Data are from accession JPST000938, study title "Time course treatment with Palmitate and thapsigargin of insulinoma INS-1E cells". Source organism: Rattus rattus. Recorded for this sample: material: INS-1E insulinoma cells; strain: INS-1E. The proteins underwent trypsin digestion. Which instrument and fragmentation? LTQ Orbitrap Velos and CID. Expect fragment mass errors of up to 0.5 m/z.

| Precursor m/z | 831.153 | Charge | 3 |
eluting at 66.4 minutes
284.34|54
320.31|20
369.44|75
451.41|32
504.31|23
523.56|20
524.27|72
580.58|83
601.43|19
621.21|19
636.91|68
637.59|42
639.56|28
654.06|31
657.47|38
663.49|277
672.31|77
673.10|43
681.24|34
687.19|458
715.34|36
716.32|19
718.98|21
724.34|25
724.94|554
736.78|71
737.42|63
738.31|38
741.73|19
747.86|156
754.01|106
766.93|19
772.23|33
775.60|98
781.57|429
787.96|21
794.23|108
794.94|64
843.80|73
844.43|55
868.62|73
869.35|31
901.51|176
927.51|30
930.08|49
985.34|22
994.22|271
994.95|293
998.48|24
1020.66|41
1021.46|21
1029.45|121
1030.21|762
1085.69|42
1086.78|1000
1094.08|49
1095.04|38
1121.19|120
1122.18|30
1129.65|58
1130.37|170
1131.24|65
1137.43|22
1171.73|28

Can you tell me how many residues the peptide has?
Residues: 18.

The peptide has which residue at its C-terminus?
Leucine or isoleucine (L/I).

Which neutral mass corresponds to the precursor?
In daltons, 2490.437, from (m/z − 1.00728) × 3.

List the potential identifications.
[iTRAQ8plex]-K[iTRAQ8plex]PLVIIAEDVDGEALSTL
Estimated confidence: 99%

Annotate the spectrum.
320.31,y3
504.31,y5
580.58,b5^2
737.42,b1
738.31,b1 M+1
794.23,b9^2
901.51,b11^2
930.08,b12^2
994.95,b13^2
1030.21,b14^2
1086.78,b15^2
1121.19,b16-H2O^2
1130.37,b16^2

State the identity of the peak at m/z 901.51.
m/z 901.51 = b11^2; the first 11 residues (KPLVIIAEDVD), charge 2+.

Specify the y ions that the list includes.
y3 and y5.

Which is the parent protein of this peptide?
60 kDa heat shock protein, mitochondrial (Hspd1, P63039, Rattus norvegicus), residues 269 to 286 (shared; other genes: 1).

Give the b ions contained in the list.
b1, b5, b9, b11, b12, b13, b14, b15 and b16.